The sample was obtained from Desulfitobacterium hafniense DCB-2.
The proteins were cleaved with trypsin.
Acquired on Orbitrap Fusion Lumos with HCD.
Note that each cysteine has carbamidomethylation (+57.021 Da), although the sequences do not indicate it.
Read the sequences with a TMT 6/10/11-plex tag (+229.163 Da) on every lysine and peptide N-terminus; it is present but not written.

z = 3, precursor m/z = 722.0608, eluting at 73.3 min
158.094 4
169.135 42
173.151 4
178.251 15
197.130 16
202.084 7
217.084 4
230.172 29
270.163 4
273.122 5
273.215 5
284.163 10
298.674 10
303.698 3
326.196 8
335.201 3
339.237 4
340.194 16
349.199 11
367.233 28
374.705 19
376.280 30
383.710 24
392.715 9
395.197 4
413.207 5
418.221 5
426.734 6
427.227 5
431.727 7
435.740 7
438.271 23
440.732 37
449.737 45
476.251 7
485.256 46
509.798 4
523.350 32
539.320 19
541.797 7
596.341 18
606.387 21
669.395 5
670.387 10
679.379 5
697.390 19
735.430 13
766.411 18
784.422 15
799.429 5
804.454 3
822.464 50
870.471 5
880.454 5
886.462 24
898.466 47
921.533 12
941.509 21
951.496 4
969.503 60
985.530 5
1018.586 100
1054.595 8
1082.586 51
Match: HATGTSNAIPVSEM(+15.99)FK
How sure: confident
Runners-up: none close
Chemical formula: C89[13C]8H156N22[15N]2O29S
Monoisotopic mass: 2163.1400 Da
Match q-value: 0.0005
Measured neutral mass: 2163.161 Da
Order not fixed by the main ion series: none
Fragment annotation:
ion	m/z
int(PV-CO)	169.135
int(PV)	197.130
int(SN)	202.084
int(SE)	217.084
whole tag	230.172
b3 2+	270.163
int(SNA)	273.122
int(PVS)	284.163
b4 2+	298.674
a1	339.237
b5-H2O 2+	340.194
b5 2+	349.199
b1	367.233
y1	376.280
b6-H2O 2+	383.710
b6 2+	392.715
int(PVSE)	413.207
b2	438.271
b7-H2O 2+	440.732
b7 2+	449.737
b8-H2O 2+	476.251
b8 2+	485.256
y2	523.350
b3	539.320
b9 2+	541.797
b4	596.341
y3-CH4SO	606.387
a5	669.395
y3	670.387
b5-H2O	679.379
b5	697.390
y4-CH4SO	735.430
b6-H2O	766.411
b6	784.422
y4	799.429
y5-CH4SO	822.464
a7	870.471
b7-H2O	880.454
y5	886.462
b7	898.466
y6-CH4SO	921.533
a8	941.509
b8-H2O	951.496
b8	969.503
y6	985.530
y7-CH4SO	1018.586
a9	1054.595
b9	1082.586